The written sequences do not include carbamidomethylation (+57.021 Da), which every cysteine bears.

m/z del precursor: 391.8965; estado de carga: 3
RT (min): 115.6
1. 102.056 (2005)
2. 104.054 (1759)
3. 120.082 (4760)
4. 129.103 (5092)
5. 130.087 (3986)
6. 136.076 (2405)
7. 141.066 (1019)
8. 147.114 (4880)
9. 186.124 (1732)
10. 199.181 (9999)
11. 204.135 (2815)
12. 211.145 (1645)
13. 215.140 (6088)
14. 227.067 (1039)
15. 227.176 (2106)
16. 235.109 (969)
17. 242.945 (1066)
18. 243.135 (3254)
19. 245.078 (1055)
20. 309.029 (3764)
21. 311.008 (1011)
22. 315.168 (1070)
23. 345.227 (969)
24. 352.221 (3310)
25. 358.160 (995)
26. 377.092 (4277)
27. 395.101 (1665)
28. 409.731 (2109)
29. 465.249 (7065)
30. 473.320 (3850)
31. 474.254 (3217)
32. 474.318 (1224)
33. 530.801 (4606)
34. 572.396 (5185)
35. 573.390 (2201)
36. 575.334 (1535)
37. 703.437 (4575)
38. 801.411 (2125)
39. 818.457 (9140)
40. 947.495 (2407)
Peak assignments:
* 102.06 = imm(E)
* 104.05 = imm(M)
* 129.10 = y1-H2O
* 130.09 = y1-NH3
* 147.11 = y1
* 186.12 = y2-H2O
* 199.18 = a2
* 204.14 = y2
* 215.14 = int. LE-CO
* 227.07 = int. ED-H2O
* 227.18 = b2
* 243.14 = int. LE
* 245.08 = int. ED
* 352.22 = y6++
* 358.16 = int. LED
* 409.73 = y7++
* 465.25 = y8-H2O++
* 473.32 = y4
* 474.25 = y8++
* 530.80 = y9++
* 572.40 = y5
* 703.44 = y6
* 818.46 = y7
* 947.50 = y8
Suggested sequence: ILEDMVRLGK
Probability correct: 99%
Alternative assignments: none found
Formula: C51H92N14O15S | Calculated mass: 1172.6587 Da | Cleavages seen: 8 of 9 | Precursor neutral mass: 1172.668 Da | Order not fixed by the main ion series: R7-L8

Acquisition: Origin (species): Homo sapiens. Experimental condition: method: Q Exactive, LC-MS/MS. Fragmentation | HCD.